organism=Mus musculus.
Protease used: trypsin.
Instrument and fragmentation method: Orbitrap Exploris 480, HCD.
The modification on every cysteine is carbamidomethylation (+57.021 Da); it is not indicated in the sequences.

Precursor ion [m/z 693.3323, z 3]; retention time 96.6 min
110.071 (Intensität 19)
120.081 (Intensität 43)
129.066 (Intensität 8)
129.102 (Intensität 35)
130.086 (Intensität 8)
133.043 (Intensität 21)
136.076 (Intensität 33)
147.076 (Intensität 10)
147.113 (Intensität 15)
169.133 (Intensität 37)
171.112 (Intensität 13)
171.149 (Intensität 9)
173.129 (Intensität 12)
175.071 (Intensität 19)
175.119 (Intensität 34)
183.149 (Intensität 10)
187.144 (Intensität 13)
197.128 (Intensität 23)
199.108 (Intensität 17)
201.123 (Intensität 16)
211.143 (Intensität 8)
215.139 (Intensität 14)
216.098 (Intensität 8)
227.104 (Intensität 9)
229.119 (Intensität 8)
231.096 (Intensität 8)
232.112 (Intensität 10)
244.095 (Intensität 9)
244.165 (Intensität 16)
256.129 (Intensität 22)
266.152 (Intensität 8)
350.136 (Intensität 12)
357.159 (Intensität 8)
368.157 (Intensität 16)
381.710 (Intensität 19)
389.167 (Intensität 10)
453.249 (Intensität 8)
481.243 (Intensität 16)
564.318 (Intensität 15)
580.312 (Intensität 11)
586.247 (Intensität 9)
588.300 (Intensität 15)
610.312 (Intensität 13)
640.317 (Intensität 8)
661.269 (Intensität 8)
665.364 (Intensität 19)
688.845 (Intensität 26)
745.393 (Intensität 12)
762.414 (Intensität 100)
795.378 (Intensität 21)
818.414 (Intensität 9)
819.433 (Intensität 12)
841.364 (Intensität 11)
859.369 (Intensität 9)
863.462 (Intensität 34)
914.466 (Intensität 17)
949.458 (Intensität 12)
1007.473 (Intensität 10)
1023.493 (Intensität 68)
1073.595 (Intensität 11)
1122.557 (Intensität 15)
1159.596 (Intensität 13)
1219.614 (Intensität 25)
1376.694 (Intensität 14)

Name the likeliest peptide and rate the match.
SSVDSQGPTPVCTPTFLER
ID confidence: confident, 99%

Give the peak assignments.
120.081 immonium F | 133.043 immonium C(cam) | 147.076 a2 | 169.133 int. PV-CO | 171.112 int. PT-CO | 175.071 b2 | 175.119 y1 | 197.128 int. PV | 199.108 int. PT | 216.098 int. SQ | 256.129 b3-H2O | 357.159 int. PVC | 381.710 y6++ | 389.167 b4 | 564.318 y4 | 586.247 b6-H2O | 588.300 int. PTFLE | 610.312 y10++ | 665.364 y5 | 745.393 y6-NH3 | 762.414 y6 | 841.364 b9-H2O | 863.462 y7 | 1023.493 y8 | 1122.557 y9 | 1219.614 y10